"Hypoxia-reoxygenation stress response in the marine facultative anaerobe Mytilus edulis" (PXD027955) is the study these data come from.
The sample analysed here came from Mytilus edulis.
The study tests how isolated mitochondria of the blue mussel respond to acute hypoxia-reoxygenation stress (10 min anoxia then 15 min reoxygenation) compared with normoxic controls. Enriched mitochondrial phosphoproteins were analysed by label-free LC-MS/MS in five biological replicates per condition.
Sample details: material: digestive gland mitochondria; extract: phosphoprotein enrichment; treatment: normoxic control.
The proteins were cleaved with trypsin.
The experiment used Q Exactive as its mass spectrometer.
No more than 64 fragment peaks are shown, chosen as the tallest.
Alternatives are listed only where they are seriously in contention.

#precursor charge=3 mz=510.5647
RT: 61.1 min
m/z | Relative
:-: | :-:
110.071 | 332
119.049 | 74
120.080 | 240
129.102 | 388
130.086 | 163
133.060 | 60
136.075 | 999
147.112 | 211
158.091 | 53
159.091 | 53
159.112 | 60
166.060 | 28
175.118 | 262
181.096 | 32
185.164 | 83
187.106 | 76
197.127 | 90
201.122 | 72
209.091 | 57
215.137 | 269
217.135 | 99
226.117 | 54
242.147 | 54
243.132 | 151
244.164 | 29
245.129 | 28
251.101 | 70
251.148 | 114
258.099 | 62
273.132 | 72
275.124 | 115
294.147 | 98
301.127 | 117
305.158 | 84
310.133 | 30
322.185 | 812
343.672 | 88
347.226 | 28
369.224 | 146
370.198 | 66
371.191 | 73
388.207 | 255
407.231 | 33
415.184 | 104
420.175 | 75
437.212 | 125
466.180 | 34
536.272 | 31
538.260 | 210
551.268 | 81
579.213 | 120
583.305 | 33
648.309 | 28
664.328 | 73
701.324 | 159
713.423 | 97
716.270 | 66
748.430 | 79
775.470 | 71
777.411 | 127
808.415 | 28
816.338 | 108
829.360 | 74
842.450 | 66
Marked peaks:
| m/z | ion |
|---|---|
| 175.118 | y1 +R |
| 322.185 | y2 +F |
| 437.212 | y3 +D |
| 538.260 | y4 +T |
| 701.324 | y5 +Y |
| 816.338 | y6 +D |
| 251.148 | b2 +IH |
| 388.207 | b3 +H |
| 551.268 | b4 +Y |
| 829.360 | b6 +YD |
| 415.184 | b6^2 |
| 158.091 | y1-NH3 |
| 305.158 | y2-NH3 |
| 370.198 | b3-H2O |
| 273.132 | internal HY-CO |
| 275.124 | internal HH |
| 301.127 | internal HY |
| 579.213 | internal HYYD |
| 110.071 | imm(H) |
| 120.080 | imm(F) |
| 136.075 | imm(Y) |
ID: IHHYYDYTDFR
Chance of being right: 99%
Formula: C72H92N18O20; Calculated monoisotopic mass: 1528.6735 Da; Precursor mass error: -0.8 ppm; Bond coverage: 9 of 10; Protein match: Apple domain-containing protein (MEDL_58046, A0A8S3UQX7); Precursor neutral mass: 1528.672 Da; Order not shown by the fragments: I1-H2